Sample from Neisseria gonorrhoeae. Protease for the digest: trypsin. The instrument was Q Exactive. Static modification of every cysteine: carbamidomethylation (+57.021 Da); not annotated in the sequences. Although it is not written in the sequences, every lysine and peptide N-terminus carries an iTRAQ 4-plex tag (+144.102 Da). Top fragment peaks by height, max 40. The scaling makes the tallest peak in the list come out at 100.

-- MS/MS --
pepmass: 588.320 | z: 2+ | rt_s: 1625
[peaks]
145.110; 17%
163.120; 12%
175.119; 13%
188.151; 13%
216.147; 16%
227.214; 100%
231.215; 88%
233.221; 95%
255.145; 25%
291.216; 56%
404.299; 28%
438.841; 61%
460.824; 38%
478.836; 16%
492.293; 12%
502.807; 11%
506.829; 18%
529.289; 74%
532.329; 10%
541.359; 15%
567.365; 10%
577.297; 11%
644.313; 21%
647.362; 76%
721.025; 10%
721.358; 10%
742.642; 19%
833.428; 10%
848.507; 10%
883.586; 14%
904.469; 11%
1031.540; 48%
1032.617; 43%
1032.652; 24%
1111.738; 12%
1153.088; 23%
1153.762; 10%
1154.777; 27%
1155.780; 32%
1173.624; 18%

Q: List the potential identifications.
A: KDDWAPR 0.90

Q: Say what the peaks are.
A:
- 145.11: cleaved tag
- 175.12: y1
- 255.15: y2-17
- 529.29: y4
- 532.33: b2
- 644.31: y5
- 647.36: b3
- 833.43: b4
- 904.47: b5

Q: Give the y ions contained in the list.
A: y1, y4 and y5.